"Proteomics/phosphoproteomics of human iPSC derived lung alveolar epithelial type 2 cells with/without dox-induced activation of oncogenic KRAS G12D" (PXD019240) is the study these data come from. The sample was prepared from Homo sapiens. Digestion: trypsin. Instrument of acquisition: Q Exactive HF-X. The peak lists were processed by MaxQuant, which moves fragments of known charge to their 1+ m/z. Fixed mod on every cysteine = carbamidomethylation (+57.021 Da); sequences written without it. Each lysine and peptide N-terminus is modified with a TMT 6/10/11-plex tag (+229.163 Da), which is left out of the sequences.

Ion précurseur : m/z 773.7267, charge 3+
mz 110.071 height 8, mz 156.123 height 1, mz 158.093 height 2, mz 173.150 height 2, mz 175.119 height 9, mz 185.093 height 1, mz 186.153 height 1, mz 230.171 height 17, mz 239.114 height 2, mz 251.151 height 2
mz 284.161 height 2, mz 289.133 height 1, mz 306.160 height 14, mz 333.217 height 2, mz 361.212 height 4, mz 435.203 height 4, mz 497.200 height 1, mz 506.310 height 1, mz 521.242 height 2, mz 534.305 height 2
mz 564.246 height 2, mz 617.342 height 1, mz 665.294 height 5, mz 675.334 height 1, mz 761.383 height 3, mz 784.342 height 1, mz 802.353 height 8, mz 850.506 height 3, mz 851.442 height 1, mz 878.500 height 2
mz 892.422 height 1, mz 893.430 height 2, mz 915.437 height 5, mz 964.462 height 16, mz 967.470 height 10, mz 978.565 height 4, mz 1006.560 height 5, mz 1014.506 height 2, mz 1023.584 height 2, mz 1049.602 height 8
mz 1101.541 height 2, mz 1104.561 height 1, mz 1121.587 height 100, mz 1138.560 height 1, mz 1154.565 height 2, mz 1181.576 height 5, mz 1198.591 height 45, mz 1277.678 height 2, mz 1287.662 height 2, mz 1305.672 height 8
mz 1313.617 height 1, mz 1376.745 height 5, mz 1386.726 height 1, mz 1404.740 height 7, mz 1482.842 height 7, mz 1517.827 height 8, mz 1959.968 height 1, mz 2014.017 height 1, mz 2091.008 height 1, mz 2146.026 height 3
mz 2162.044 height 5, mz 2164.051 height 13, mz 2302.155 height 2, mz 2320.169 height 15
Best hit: MCKQDPSVLHTEEMR
Assignment confidence: 99%
Also possible: none
Chemical formula: C91[13C]8H165N25[15N]2O30S3 | Mass error: -0.2 ppm | Intensity explained: 74% | Cleavages seen: 14 of 14 | Residues the ladder does not order: none
Fragment matches: 110.071 (imm(H)); 158.093 (y(1)-NH3); 175.119 (y(1)); 185.093 (internal-PS); 230.171 (tag ion); 239.114 (internal-HT); 251.151 (internal-LH); 284.161 (internal-PSV); 289.133 (y(2)-NH3); 306.160 (y(2)); 333.217 (a(1)); 361.212 (b(1)); 435.203 (y(3)); 497.200 (internal-HTEE); 521.242 (b(2)); 534.305 (internal-PSVLH); 564.246 (y(4)); 665.294 (y(5)); 761.383 (internal-CKQD); 784.342 (y(6)-H2O); 802.353 (y(6)); 850.506 (a(3)); 878.500 (b(3)); 915.437 (y(7)); 978.565 (a(4)); 1006.560 (b(4)); 1014.506 (y(8)); 1101.541 (y(9)); 1104.561 (b(5)-NH3); 1121.587 (b(5)); 1198.591 (y(10)); 1277.678 (a(7)); 1287.662 (b(7)-H2O); 1305.672 (b(7)); 1313.617 (y(11)); 1376.745 (a(8)); 1386.726 (b(8)-H2O); 1404.740 (b(8)); 1517.827 (b(9)); 2014.017 (b(13))